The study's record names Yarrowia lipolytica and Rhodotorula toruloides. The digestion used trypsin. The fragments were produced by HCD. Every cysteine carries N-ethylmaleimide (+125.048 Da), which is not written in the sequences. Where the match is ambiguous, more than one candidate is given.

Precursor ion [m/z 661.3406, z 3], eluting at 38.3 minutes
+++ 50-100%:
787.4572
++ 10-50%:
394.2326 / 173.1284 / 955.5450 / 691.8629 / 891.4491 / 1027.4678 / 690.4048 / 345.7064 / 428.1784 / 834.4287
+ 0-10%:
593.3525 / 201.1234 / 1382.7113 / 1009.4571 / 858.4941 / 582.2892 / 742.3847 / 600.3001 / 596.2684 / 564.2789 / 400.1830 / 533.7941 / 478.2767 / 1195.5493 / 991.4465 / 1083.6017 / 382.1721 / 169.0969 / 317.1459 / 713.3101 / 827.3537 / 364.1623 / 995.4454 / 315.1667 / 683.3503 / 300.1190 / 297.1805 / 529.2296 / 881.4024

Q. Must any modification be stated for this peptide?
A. No, none to report.

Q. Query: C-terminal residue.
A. Arginine (R)

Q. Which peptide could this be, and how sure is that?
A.
1. SLGGPSTPSDQPAPPPHIAR 99%

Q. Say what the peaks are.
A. 169.0969 internal PA, 173.1284 a2, 201.1234 b2, 297.1805 y5^2+, 300.1190 internal PSD, 315.1667 b4, 345.7064 y6^2+, 394.2326 y7^2+, 428.1784 internal PSDQ, 478.2767 y9^2+, 533.7941 y10-NH3^2+, 582.2892 b7-H2O, 593.3525 y5, 596.2684 internal PSDQPA, 600.3001 b7, 683.3503 y13-NH3^2+, 690.4048 y6, 691.8629 y13^2+, 742.3847 y14^2+, 787.4572 y7, 834.4287 y16^2+, 858.4941 y8, 881.4024 b10-H2O, 891.4491 y18^2+, 955.5450 y9, 1009.4571 b11-H2O, 1027.4678 b11, 1083.6017 y10, 1195.5493 b13, 1382.7113 y13

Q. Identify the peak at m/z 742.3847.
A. The peak at m/z 742.3847 is the ion y14^2+, which here means the last 14 residues (TPSDQPAPPPHIAR), charge 2+.

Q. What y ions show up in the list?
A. y5, y6, y7, y8, y9, y10, y13, y14, y16 and y18.

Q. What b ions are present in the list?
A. b2, b4, b7, b11 and b13.

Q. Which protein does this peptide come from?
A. BY PROTMAP: gi|472588366|gb|EMS25838.1| ABC transporter [Rhodosporidium toruloides NP11] gi|647396157|emb|CDR38180.1| RHTO0S03e05226g1_1 [Rhodosporidium toruloides] (FGENESH: predicted gene_1.652, A0A0K3CCD0, Rhodotorula toruloides), residues 726 to 745.